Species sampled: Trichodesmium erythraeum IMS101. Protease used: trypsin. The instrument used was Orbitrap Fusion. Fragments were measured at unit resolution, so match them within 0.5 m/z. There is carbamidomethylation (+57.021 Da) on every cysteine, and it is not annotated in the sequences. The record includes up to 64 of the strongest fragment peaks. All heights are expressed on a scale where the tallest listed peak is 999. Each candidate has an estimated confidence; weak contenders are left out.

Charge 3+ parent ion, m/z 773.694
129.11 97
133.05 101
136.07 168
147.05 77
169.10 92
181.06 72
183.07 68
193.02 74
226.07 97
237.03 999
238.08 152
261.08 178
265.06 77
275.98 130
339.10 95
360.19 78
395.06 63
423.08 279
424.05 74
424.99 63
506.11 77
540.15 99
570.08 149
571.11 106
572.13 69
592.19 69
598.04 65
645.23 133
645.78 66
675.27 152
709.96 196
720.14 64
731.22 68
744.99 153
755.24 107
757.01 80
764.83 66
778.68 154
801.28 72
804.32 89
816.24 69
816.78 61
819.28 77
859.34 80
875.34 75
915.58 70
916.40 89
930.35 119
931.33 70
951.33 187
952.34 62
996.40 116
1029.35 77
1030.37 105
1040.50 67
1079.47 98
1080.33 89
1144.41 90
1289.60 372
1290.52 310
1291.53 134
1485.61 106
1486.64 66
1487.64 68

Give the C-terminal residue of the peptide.
Lysine, written K.

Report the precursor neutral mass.
Mass (neutral) 2318.060 Da, computed as (m/z − 1.00728) × 3.

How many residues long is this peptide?
Its length is 19 residues.

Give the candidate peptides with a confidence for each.
TYCDFM(ox)PVPIKFEGEEVNK - confident, 99%

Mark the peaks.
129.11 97 y1-H2O
133.05 101 b2++
136.07 168 immonium Y
147.05 77 y1
169.10 92 n/a
181.06 72 n/a
183.07 68 n/a
193.02 74 n/a
226.07 97 n/a
237.03 999 a2
238.08 152 n/a
261.08 178 y2
265.06 77 b2
275.98 130 n/a
339.10 95 n/a
360.19 78 y3
395.06 63 n/a
423.08 279 n/a
424.05 74 n/a
424.99 63 n/a
506.11 77 n/a
540.15 99 b4
570.08 149 n/a
571.11 106 n/a
572.13 69 n/a
592.19 69 n/a
598.04 65 n/a
645.23 133 y11++
645.78 66 n/a
675.27 152 y6
709.96 196 n/a
720.14 64 n/a
731.22 68 n/a
744.99 153 n/a
755.24 107 n/a
757.01 80 n/a
764.83 66 n/a
778.68 154 n/a
801.28 72 n/a
804.32 89 y7
816.24 69 b6-H2O
816.78 61 y14++
819.28 77 n/a
859.34 80 n/a
875.34 75 n/a
915.58 70 n/a
916.40 89 b15++
930.35 119 n/a
931.33 70 n/a
951.33 187 y8
952.34 62 y8 isotope
996.40 116 n/a
1029.35 77 n/a
1030.37 105 b8
1040.50 67 n/a
1079.47 98 y9
1080.33 89 n/a
1144.41 90 n/a
1289.60 372 y11
1290.52 310 y11 isotope
1291.53 134 n/a
1485.61 106 y13
1486.64 66 y13 isotope
1487.64 68 n/a

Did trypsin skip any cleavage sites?
Yes, 1: after K11.